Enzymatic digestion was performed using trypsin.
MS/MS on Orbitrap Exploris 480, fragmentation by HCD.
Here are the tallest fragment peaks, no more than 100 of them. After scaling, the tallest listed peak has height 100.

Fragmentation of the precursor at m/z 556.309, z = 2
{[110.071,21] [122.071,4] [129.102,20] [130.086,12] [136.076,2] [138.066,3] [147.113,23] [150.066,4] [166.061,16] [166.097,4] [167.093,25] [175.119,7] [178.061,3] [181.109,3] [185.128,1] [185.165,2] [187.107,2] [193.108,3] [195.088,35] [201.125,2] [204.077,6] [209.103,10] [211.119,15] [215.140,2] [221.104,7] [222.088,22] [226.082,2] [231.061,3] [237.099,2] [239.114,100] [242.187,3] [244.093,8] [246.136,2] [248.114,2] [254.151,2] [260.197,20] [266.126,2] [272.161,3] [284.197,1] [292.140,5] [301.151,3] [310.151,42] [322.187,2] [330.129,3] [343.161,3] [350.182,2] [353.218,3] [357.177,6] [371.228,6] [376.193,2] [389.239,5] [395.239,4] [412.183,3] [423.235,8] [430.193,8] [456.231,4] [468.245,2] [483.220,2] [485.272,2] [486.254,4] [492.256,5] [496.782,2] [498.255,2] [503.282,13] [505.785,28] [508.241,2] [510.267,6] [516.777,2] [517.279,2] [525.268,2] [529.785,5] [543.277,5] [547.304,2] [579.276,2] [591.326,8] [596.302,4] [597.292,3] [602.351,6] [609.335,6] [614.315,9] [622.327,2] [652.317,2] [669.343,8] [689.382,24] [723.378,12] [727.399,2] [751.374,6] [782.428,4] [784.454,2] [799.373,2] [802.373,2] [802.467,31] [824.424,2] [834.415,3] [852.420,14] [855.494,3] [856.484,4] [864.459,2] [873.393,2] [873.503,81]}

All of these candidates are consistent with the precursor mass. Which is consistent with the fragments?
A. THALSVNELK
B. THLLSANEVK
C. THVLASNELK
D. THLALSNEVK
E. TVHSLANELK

Option A: THALSVNELK. Matched b and y ions by option: 16 for A, 4 for B, 10 for C, 6 for D and 9 for E.

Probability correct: 99%
Explained peaks: y1 147.113 | y2 260.197 | y3 389.239 | y4 503.282 | y5 602.351 | y6 689.382 | y7 802.467 | y8 873.503 | y9 2+ 505.785 | b2 239.114 | b3 310.151 | b4 423.235 | b5 510.267 | b6 609.335 | b7 723.378 | b8 852.420 | y1-H2O 129.102 | y1-NH3 130.086 | y2-H2O 242.187 | y3-H2O 371.228 | y4-H2O 485.272 | y4-NH3 486.254 | y7-H2O 784.454 | y8-H2O 855.494 | y8-NH3 856.484 | y9-H2O 2+ 496.782 | b2-H2O 221.104 | b3-H2O 292.140 | b5-H2O 492.256 | b6-H2O 591.326 | b8-H2O 834.415 | a2 211.119 | a4 395.239 | a8 824.424 | parent-H2O 2+ 547.304 | internal-HA-CO 181.109 | internal-AL 185.128 | internal-SV 187.107 | internal-LS 201.125 | internal-HA 209.103 | internal-NE-H2O 226.082 | internal-NE 244.093 | internal-ALS-H2O 254.151 | internal-ALS 272.161 | internal-SVN 301.151 | internal-HAL 322.187 | internal-VNE 343.161 | internal-NEL 357.177 | internal-SVNE 430.193 | Imm-H 110.071